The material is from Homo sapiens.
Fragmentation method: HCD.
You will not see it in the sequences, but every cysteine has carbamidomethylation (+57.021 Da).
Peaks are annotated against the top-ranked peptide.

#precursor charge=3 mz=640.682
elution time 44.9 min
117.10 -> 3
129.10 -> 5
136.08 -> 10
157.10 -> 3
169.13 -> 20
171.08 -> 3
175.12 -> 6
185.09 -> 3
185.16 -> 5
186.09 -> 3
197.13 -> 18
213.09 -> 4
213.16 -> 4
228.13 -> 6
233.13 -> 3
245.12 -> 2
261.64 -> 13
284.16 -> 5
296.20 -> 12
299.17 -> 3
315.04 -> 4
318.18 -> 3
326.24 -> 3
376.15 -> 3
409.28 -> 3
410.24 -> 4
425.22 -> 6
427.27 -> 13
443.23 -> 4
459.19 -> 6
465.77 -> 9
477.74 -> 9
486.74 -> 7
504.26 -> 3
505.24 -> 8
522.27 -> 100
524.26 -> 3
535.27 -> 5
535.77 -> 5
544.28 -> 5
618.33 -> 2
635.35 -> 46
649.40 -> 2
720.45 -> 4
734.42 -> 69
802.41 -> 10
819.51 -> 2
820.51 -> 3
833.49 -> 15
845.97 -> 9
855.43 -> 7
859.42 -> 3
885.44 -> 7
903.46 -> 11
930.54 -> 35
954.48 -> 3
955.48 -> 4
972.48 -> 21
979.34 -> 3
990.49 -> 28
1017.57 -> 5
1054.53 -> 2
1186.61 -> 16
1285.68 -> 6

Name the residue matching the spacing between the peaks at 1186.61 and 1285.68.
The distance between the peaks is 99.07, which fits the residue mass of valine (V), 99.07.

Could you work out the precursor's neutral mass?
Result 1919.024 Da; calc: (m/z − 1.00728) × 3.

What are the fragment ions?
y1+ +R at 175.12, y3+ +YS at 425.22, y4+ +P at 522.27, y4++ at 261.64, y5+ +L at 635.35, y5++ at 318.18, y6+ +V at 734.42, y7+ +V at 833.49, y8+ +P at 930.54, y8++ at 465.77, y9+ +S at 1017.57, b4+ at 427.27, b7+ +PDY at 802.41, b8+ +T at 903.46, b9+ +S at 990.49, b10++ +P at 544.28, b11+ +V at 1186.61, b12+ +V at 1285.68, y2-NH3+ at 245.12, y4-H2O+ at 504.26, y4-NH3+ at 505.24, y5-NH3+ at 618.33, b4-NH3+ at 410.24, b8-H2O+ at 885.44, b8-H2O++ at 443.23, b9-H2O+ at 972.48, b9-H2O++ at 486.74, b10-H2O++ at 535.27, internal-SP-CO at 157.10, internal-PV-CO at 169.13, internal-SP at 185.09, internal-VL-CO at 185.16, internal-GQ at 186.09, internal-PV at 197.13, internal-PD at 213.09, internal-VL at 213.16, internal-SPV at 284.16, internal-PVV at 296.20, internal-GQL at 299.17, internal-PDY at 376.15, internal-PVVL at 409.28, imm(Y) at 136.08, b10-H2O++ isotope at 535.77

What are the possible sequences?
{"KGQLPDYTSPVVLPYSR": "99%"}

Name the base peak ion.
That peak, m/z 522.27, is y4+: the last 4 residues (PYSR), charge 1+.

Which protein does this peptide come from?
Developmentally-regulated GTP-binding protein 1 (DRG1, Q9Y295), residues 299 to 315.

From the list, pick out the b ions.
b4, b7, b8, b9, b10, b11 and b12.

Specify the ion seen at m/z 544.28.
mz=544.28; ion=b10++; description=the first 10 residues (KGQLPDYTSP), charge 2+